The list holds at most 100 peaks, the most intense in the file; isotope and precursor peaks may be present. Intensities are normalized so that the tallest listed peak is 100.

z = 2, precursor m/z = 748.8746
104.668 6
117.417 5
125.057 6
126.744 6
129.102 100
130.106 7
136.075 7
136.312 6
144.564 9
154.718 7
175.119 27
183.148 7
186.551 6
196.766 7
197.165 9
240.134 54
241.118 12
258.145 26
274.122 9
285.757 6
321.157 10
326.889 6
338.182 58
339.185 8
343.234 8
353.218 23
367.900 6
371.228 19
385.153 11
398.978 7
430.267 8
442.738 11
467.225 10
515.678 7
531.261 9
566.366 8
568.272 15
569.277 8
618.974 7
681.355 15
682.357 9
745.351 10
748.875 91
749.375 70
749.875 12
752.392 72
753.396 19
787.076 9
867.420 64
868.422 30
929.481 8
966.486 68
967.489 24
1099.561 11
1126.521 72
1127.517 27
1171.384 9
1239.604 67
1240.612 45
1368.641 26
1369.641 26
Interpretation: KELC[+57.0215]VDAITEYR
ID confidence: high, 99%
Modifications: carbamidomethylation on C4
Elemental formula: C64H105N17O22S
Explained intensity: 79%
Cleavages seen: 11 of 11
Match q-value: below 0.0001
Organism: Dicentrarchus labrax
Stretches of unproven order: none
Peak labels: imm Y (136.075); y1 (175.119); b2-H2O (240.134); b2-NH3 (241.118); b2 (258.145); int(LC[+57.0215]) (274.122); y2-NH3 (321.157); y2 (338.182); y2 isotope (339.185); a3 (343.234); b3-H2O (353.218); b3 (371.228); y3 (467.225); b4 (531.261); y4 (568.272); y4 isotope (569.277); y5 (681.355); y5 isotope (682.357); b6 (745.351); precursor++ (748.875); precursor++ isotope (749.375); precursor++ 2nd isotope (749.875); y6 (752.392); y6 isotope (753.396); y7 (867.420); y7 isotope (868.422); b8 (929.481); y8 (966.486); y8 isotope (967.489); y9 (1126.521); y9 isotope (1127.517); y10 (1239.604); y10 isotope (1240.612); y11 (1368.641); y11 isotope (1369.641)

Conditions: Organism: Dicentrarchus labrax. Experimental condition: material: liver; time: 85 days of feeding. Enzymatic digestion was performed using trypsin. The instrument used was Q Exactive.